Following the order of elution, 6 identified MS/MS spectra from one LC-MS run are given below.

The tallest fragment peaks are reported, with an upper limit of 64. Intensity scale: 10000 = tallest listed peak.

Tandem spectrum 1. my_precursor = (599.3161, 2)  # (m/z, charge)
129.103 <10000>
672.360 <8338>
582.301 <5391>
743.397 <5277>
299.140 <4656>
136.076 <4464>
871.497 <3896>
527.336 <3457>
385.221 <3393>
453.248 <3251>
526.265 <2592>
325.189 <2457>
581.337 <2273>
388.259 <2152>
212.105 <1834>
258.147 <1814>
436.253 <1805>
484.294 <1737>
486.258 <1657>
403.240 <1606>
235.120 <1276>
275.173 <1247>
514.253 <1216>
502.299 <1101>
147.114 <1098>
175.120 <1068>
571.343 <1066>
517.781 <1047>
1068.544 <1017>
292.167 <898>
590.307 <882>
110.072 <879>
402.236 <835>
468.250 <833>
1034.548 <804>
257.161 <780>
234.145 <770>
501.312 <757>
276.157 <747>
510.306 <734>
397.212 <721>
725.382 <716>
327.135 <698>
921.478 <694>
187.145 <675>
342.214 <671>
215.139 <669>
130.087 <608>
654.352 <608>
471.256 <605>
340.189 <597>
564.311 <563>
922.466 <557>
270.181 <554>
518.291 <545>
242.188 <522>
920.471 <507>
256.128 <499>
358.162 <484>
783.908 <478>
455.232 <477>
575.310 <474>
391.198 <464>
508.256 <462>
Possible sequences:
1) YYKAPGLEEK | firm, 99%
Modifications: none
Chemical formula: C56H84N12O17
Error: +8.3 ppm
Source protein: Molybdate/tungstate-binding protein WtpA (DEACI_1418, A0A8S0X4U6)
Fragment assignments:
  129.103 y1-18
  130.087 y1-17
  136.076 Y immonium
  147.114 y1
  258.147 y2-18
  276.157 y2
  292.167 internal-YK
  299.140 a2
  327.135 b2
  397.212 b7^2+
  436.253 y8^2+
  455.232 b3
  508.256 b4-18
  517.781 y9^2+
  518.291 y4
  526.265 b4
  575.310 y5
  590.307 precursor-18^2+
  654.352 y6-18
  672.360 y6
  725.382 y7-18
  743.397 y7
  871.497 y8
  922.466 b8
  1034.548 y9

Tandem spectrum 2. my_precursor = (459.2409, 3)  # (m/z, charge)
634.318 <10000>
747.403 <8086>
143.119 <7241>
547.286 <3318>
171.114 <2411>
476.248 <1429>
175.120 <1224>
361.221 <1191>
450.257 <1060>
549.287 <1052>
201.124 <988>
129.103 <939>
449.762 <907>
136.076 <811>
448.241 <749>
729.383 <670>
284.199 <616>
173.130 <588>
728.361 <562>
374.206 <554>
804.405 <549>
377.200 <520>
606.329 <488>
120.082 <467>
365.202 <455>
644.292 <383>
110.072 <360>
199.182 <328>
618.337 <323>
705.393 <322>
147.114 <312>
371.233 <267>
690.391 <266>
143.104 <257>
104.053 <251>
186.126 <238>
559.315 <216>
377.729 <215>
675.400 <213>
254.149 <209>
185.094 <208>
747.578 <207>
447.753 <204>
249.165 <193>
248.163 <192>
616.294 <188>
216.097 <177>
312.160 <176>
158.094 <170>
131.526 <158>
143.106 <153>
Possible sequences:
1) GKLNEADVTAAMR | good, 90%
Modifications: none
Chemical formula: C56H98N18O20S
Error: +6.0 ppm
Source protein: Signal recognition particle protein (ffh, A0A8S0XCP6)
Fragment assignments:
  104.053 M immonium
  158.094 y1-17
  175.120 y1
  186.126 b2
  377.200 y3
  448.241 y4
  549.287 y5
  728.361 b7
Likely co-fragmented peptide: GILSADSVR (2+, m/z 459.26): b2 171.114, b3 284.199, y3 361.221, b4 371.233, y4 476.248, y5 547.286, y6 634.318, y7 747.403

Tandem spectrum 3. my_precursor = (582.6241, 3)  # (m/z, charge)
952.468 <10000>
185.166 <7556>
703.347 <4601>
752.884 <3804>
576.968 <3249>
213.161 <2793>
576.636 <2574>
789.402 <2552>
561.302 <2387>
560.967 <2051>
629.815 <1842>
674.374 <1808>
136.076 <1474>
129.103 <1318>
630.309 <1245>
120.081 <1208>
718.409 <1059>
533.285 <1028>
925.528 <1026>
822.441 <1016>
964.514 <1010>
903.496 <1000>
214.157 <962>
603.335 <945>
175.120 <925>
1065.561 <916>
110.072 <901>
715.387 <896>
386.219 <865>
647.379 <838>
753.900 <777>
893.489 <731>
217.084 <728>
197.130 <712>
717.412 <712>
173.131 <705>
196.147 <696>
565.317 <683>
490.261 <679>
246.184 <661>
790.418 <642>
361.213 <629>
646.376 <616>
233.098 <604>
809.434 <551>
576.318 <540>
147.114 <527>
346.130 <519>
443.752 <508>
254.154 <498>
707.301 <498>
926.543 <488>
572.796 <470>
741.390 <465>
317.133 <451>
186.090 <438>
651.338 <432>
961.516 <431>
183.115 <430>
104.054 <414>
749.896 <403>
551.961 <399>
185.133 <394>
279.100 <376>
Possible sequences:
1) TDEVMSSAPLPEKWR | good, 90%
Modifications: none
Chemical formula: C76H120N20O25S
Error: +2.9 ppm
Source protein: 1-deoxy-D-xylulose-5-phosphate synthase (DEACI_0331, A0A8S0WKY8)
Fragment assignments:
  104.054 M immonium
  175.120 y1
  217.084 b2
  346.130 b3
  533.285 y9-18^2+
  651.338 y11^2+
  715.387 y5
  925.528 y7
Likely co-fragmented peptide: VIYDAIEDVK (2+, m/z 582.82): y1 147.114, b2 213.161, y2 246.184, y5 603.335, y6 674.374, y7 789.402, y8 952.468

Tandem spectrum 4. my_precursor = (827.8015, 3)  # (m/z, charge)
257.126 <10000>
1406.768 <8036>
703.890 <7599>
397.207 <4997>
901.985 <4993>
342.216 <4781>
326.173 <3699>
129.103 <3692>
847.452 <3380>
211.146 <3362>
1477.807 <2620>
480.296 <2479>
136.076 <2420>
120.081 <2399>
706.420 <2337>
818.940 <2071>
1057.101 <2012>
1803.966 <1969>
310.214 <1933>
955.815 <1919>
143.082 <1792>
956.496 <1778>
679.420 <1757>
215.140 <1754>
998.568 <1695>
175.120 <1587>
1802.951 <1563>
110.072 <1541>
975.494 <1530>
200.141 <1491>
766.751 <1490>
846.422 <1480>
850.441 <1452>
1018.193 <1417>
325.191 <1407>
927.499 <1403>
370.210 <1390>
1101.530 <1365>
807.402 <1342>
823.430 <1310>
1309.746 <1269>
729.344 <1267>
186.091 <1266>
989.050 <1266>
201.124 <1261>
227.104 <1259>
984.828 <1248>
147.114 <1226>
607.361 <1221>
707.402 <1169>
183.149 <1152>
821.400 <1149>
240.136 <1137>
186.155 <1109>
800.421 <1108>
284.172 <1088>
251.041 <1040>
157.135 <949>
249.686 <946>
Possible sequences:
1) AANIPLVPEVAPPEELFTIPVHK | good, 90%
Modifications: none
Chemical formula: C117H185N27O32
Error: +5.9 ppm
Source protein: Putative pyruvate, phosphate dikinase regulatory protein (DEACI_1287, A0A8S0X271)
Fragment assignments:
  110.072 H immonium
  120.081 F immonium
  129.103 y1-18
  143.082 b2
  147.114 y1
  257.126 b3
  284.172 y2
  310.214 internal-PLV
  325.191 internal-NIP
  326.173 internal-VPE
  342.216 a4
  370.210 b4
  397.207 internal-PEVA
  480.296 y4
  679.420 b7
  703.890 y12^2+
  901.985 y16^2+
  1406.768 y12
  1477.807 y13
  1802.951 y16
  1803.966 y16 iso1

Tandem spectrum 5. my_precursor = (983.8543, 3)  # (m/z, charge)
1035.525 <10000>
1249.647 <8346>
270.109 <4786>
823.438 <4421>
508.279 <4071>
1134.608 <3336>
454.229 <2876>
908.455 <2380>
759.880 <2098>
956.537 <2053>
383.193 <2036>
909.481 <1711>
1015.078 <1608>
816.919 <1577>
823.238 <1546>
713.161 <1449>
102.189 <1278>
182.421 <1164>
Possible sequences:
1) EGIAHLSEALLDPGDIALVPDPAFPTYK | good, 90%
Modifications: none
Chemical formula: C136H209N31O42
Error: +8.1 ppm
Source protein: Aminotransferase class I and II (DEACI_1389, A0A8S0WXN3)
Fragment assignments:
  270.109 internal-DPG
  383.193 internal-LDPG
  454.229 internal-PGDIA
  508.279 y4
  759.880 b15^2+
  823.438 y7
  908.455 b9
  1035.525 y9
  1134.608 b11
  1249.647 b12

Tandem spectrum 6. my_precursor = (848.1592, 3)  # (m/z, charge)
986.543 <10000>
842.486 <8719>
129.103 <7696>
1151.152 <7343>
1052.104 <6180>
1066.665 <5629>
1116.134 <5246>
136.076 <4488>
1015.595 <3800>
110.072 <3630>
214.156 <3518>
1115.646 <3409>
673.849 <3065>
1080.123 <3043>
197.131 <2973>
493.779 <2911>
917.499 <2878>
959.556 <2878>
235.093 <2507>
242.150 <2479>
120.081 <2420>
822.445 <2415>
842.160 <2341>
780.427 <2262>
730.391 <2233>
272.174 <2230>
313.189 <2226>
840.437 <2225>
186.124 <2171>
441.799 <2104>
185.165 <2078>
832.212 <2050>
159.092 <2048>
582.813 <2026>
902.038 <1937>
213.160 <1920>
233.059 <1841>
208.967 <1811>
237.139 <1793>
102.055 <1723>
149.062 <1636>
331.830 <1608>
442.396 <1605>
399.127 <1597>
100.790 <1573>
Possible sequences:
1) QLAAELDELRSHLPSPLISALLR | good, 90%
Modifications: none
Chemical formula: C113H192N32O34
Error: +11.0 ppm
Source protein: 2-hydroxyglutaryl-CoA dehydratase, D-component (DEACI_1855, A0A8S0WFN1)
Fragment assignments:
  102.055 E immonium
  110.072 H immonium
  214.156 a2
  242.150 b2
  313.189 b3
  441.799 y8^2+
  673.849 b12-17^2+
  730.391 b13-17^2+
  842.160 precursor-18^3+
  842.486 precursor-17^3+
  1015.595 y18^2+
  1066.665 y10
  1080.123 y19^2+
  1115.646 y20^2+
  1151.152 y21^2+

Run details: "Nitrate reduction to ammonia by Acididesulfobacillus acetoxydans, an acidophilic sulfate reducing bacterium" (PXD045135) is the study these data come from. The biological source of the sample is Acididesulfobacillus acetoxydans. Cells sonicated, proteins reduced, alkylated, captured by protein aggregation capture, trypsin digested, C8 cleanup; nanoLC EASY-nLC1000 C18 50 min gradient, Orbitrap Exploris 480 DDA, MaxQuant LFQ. Experimental condition: strain: DSM 29876; material: cells; medium: anoxic basal medium with glycerol and yeast extract; time: mid-exponential phase; treatment: nitrate as electron acceptor (20 mM nitrate). Protein digestion was performed with trypsin. Run on Orbitrap Exploris 480, fragmented with HCD.